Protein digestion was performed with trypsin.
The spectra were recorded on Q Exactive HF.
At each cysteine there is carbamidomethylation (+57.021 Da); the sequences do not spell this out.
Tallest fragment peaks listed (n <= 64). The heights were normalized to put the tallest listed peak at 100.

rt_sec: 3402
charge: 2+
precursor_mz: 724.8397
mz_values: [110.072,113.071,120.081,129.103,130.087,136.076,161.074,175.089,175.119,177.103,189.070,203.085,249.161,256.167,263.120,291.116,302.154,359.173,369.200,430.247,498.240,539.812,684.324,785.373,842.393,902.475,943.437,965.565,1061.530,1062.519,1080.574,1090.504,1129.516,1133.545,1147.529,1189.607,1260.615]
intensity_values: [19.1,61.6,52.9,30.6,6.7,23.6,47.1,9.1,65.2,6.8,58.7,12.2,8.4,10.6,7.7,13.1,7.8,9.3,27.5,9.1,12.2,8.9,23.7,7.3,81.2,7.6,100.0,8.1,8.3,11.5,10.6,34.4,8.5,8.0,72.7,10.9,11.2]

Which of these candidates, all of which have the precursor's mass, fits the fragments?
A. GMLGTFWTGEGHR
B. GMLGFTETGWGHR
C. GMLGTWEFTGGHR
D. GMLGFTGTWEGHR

Candidate D.

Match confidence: firm
Peak identities: y8 at 943.437, y7 at 842.393, y10 at 1147.529, y1 at 175.119, b2 at 189.070, imm. F at 120.081, a2 at 161.074, y9 at 1090.504, y3 at 369.200, y5 at 684.324, imm. H at 110.072, y4 at 498.240, y11 at 1260.615, b4 at 359.173, y10-H2O at 1129.516, b3 at 302.154, y6 at 785.373